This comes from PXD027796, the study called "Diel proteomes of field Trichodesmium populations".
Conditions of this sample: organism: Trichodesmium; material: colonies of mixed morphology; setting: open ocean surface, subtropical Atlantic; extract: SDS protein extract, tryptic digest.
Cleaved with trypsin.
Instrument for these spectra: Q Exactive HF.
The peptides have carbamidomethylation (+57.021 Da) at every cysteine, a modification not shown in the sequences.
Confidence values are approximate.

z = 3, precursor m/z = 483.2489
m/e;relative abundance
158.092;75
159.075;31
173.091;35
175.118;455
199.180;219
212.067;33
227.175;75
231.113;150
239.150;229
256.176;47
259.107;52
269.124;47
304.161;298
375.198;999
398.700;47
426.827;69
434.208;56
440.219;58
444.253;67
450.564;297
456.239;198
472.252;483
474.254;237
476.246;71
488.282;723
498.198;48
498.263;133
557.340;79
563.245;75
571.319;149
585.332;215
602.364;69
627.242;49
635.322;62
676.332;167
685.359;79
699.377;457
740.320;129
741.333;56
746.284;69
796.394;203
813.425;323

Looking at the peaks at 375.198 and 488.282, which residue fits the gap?
Taking the difference yields 113.084, in agreement with leucine or isoleucine (L/I), residue mass 113.084.

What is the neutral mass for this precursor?
1446.725 Da, from (m/z − 1.00728) × 3.

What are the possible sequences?
VRSELNNM(ox)LAER
Probability correct: 99%

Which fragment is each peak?
y1 175.118
y2 304.161
y3 375.198
y4 488.282
y5 635.322
b2 256.176
b4 472.252
b5 585.332
b6 699.377
b7 813.425
y1-17 158.092
y5-64 571.319
y6-64 685.359
b2-17 239.150
b7-17 796.394
b7-17^2 398.700
a4 444.253
a5 557.340

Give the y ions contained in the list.
y1, y2, y3, y4 and y5.